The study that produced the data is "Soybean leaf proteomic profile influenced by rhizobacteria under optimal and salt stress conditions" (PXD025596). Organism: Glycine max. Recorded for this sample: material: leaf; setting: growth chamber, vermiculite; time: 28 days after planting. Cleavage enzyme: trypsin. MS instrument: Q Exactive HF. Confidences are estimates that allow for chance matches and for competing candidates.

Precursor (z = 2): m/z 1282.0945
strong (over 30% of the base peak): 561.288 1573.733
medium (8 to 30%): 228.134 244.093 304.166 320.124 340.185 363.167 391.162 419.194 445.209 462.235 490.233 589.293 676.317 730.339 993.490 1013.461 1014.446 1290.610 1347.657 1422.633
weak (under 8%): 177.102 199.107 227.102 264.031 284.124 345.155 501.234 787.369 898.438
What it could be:
* ADGFVVQTGDPEGPAEGFIDPSTEK - high
Elemental formula: C112H167N27O42
Error: -0.7 ppm
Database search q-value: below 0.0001
Neutral mass: 2562.174 Da
Order not shown by the fragments: A1-G3, Q7-D10, P11-E12, P14-E16, G17-I19, P21-K25
Fragment matches: {"internal PE-CO": 199.107, "internal PE": 227.102, "internal VQ": 228.134, "b3": 244.093, "internal PEG": 284.124, "internal GFV": 304.166, "internal DGF": 320.124, "a4": 363.167, "b4": 391.162, "internal DGFV": 419.194, "a5": 462.235, "b5": 490.233, "y5": 561.288, "b6": 589.293, "y6": 676.317, "y14-NH3^2+": 730.339, "y15^2+": 787.369, "y9": 993.490, "y12": 1290.610, "y13": 1347.657, "y15": 1573.733}